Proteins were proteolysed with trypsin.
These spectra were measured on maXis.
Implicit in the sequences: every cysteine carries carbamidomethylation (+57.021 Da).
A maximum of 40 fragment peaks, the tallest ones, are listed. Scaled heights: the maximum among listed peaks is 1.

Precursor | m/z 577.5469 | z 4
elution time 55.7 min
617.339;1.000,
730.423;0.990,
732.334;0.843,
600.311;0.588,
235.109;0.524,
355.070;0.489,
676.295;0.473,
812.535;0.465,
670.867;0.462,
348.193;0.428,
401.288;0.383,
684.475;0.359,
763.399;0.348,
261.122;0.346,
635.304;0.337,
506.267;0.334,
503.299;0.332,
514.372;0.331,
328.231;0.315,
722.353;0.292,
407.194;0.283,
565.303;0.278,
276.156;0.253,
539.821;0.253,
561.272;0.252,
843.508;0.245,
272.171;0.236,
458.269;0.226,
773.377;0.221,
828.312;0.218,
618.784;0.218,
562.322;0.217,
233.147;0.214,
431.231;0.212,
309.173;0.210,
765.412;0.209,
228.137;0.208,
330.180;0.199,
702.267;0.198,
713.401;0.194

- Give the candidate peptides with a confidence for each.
  KGAVFNLLLDDGWDKEVMEK
Reliability: 99%

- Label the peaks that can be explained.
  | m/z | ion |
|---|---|
| 276.156 | y2+ |
| 407.194 | y3+ |
| 506.267 | y4+ |
| 635.304 | y5+ |
| 763.399 | y6+ |
| 561.272 | y9++ |
| 618.784 | y10++ |
| 676.295 | y11++ |
| 503.299 | b5+ |
| 617.339 | b6+ |
| 309.173 | b6++ |
| 730.423 | b7+ |
| 843.508 | b8+ |
| 600.311 | b6-NH3+ |
| 713.401 | b7-NH3+ |
Likely also present: GTDIFDHEQGLILLR/3 at m/z 576.31, with y3+ 401.288, y4+ 514.372, y6+ 684.475, y7+ 812.535